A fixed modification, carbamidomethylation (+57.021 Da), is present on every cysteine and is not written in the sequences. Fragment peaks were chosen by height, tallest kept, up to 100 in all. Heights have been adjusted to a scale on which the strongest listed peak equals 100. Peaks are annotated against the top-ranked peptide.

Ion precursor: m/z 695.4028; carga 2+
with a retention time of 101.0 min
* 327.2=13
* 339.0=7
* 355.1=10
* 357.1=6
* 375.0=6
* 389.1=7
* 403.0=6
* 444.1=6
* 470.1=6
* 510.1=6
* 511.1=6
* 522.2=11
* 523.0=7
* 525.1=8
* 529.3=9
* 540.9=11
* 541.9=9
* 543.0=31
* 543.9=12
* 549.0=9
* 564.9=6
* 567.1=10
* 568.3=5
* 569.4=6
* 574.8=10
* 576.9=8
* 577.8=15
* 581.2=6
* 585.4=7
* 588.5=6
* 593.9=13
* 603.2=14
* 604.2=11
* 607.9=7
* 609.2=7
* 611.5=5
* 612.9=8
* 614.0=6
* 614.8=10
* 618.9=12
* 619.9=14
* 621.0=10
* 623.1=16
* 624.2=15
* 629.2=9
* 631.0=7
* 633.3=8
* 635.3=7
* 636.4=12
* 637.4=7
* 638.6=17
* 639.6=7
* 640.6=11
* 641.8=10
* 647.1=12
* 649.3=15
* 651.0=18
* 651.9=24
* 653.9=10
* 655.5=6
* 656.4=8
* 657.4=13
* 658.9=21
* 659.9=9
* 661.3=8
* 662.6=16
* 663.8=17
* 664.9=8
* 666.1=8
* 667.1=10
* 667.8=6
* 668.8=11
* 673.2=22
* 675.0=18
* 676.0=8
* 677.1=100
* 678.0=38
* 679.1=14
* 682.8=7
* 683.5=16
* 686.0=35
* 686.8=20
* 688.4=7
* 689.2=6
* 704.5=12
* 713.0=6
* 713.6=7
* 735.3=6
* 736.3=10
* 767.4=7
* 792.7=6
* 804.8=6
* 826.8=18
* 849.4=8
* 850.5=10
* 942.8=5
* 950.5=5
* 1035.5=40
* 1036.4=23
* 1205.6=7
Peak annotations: {"327.2": "a4", "355.1": "b4", "522.2": "y4", "574.8": "y10^2+", "636.4": "b7-18", "686.0": "parent-18^2+", "736.3": "y6", "767.4": "b8", "850.5": "b9-18", "1035.5": "y9", "1036.4": "y9 M+1", "1205.6": "y11"}
Sequence: LAGIGELITFEVK 99%
Monoisotopic mass: 1388.7915 Da; Precursor mass error: -0.3 ppm; Bonds covered: 6 of 12; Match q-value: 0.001; Protein match: Ribosomal RNA large subunit methyltransferase K/L (rlmL, Q8XDB2); Position in protein: 277-289; Neutral mass: 1388.791 Da

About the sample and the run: Species of origin: Escherichia coli. Experimental condition: method: C18 nanoLC, Orbitrap Fusion Lumos, positive mode, DDA CID. Proteins were cut into peptides with trypsin. Ions fragmented via CID. Low-resolution MS/MS; allow 0.5 m/z on fragment masses.